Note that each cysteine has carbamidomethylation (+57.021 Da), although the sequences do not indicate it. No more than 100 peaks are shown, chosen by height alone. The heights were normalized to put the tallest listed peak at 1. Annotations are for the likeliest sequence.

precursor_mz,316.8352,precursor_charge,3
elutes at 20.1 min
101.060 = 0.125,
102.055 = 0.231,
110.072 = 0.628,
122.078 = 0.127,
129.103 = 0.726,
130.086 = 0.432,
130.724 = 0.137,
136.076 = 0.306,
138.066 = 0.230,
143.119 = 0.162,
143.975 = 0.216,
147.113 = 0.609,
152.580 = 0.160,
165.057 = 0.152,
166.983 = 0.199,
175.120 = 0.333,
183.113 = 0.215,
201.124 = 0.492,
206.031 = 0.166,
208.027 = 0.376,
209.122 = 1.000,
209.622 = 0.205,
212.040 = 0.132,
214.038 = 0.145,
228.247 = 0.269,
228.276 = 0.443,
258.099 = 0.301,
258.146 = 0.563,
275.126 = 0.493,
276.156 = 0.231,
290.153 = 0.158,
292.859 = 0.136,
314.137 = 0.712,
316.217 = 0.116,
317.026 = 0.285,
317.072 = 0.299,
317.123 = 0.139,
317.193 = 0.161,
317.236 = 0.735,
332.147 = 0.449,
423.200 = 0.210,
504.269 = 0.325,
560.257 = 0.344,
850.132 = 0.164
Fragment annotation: y1 +K (147.11); y2 +E (276.16); y4 +DI (504.27); b2 +HH (275.13); b2^2 (138.07); b3 +G (332.15); b5 +ID (560.26); y1-H2O (129.10); y1-NH3 (130.09); y2-H2O (258.15); b3-H2O (314.14); int. HGID (423.20); imm(E) (102.06); imm(H) (110.07)
Possible sequences: {"HHGIDIEK": 0.99}
Modifications: none
Theoretical neutral mass: 947.4825 Da
Error: +1.4 ppm
Precursor neutral mass: 947.484 Da
Order not fixed by the main ion series: none

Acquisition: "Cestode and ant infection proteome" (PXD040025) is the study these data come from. In terms of species, the sample is from Temnothorax nylanderi. Proteins were proteolysed with trypsin. Data were collected with HCD fragmentation on Q Exactive HF.